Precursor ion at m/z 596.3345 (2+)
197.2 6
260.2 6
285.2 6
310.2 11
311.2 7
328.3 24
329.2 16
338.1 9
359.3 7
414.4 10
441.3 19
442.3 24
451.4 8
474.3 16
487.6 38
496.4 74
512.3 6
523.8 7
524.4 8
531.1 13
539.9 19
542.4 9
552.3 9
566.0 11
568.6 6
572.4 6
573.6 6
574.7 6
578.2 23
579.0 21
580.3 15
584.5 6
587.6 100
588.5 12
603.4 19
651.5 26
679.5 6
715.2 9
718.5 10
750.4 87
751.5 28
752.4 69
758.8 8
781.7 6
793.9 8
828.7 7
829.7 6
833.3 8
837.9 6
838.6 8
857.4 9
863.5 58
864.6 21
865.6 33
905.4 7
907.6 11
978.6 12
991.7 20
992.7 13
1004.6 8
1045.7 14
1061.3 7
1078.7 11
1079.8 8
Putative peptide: LSQLFEDVLK
Confidence in the match: confident, 99%
PTMs: none
Intensity explained: 55%
Backbone bonds with an ion: 9 of 9
Protein match: Plipastatin synthase subunit D (ppsD, P94459)
Position in protein: 975-984
Taxon: Bacillus subtilis
Assigned peaks: 260.2 y2 | 329.2 b3 | 359.3 y3 | 414.4 a4 | 442.3 b4 | 474.3 y4 | 487.6 y8-H2O^2+ | 496.4 y8^2+ | 539.9 y9^2+ | 572.4 b5-NH3 | 587.6 precursor-H2O^2+ | 603.4 y5 | 718.5 b6 | 750.4 y6 | 751.5 y6 iso1 | 833.3 b7 | 863.5 y7 | 864.6 y7 iso1 | 991.7 y8 | 992.7 y8 iso1 | 1045.7 b9 | 1078.7 y9 | 1079.8 y9 iso1

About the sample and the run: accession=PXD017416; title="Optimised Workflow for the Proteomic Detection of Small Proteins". The sample was taken from Bacillus subtilis subsp. subtilis str. 168. Experimental condition: strain: 168 trp+; material: cells; extract: trypsin digest; method: LTQ Orbitrap Elite, CID. The proteins underwent trypsin digestion. The spectra were recorded with CID fragmentation. Fragment m/z values are accurate only to about 0.5.